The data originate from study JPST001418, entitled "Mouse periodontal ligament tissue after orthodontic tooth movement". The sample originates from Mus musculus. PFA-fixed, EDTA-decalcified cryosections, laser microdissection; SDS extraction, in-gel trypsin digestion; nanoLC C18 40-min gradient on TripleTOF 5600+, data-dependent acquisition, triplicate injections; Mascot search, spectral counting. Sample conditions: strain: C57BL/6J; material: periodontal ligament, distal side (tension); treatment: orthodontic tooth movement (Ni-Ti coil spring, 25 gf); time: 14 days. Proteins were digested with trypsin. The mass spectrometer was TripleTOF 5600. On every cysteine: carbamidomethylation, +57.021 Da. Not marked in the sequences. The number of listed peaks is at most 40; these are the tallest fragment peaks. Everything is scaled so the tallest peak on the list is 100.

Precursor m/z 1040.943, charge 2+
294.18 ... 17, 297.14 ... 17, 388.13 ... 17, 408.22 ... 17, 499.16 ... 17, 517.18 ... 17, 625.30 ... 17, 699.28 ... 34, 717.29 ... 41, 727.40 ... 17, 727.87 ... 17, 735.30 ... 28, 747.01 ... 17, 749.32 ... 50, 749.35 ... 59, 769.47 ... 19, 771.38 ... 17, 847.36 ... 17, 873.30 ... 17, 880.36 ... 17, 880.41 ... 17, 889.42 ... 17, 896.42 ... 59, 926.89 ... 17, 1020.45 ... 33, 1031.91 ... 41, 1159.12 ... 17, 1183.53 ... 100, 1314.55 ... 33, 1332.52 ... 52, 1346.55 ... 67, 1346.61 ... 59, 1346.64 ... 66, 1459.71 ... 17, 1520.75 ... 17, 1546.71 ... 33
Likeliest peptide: DGTGGM(ox)SIYGETFPDENFK
Est. probability: 0.90
Bonds covered: 8 of 18
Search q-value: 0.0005
Source protein: Peptidyl-prolyl cis-trans isomerase C (Ppic, P30412)
Protein positions: 105-123
Residues the ladder does not order: D1-G5, S7-I8, G10-T12, P14-E16, F18-K19
Annotation: 294.18 y2 | 408.22 y3 | 517.18 b6-H2O | 717.29 b8-H2O | 735.30 b8 | 749.35 y6 | 847.36 y14^2 | 880.36 b9-H2O | 896.42 y7 | 1183.53 y10 | 1314.55 b13-H2O | 1332.52 b13 | 1346.61 y11 | 1546.71 y13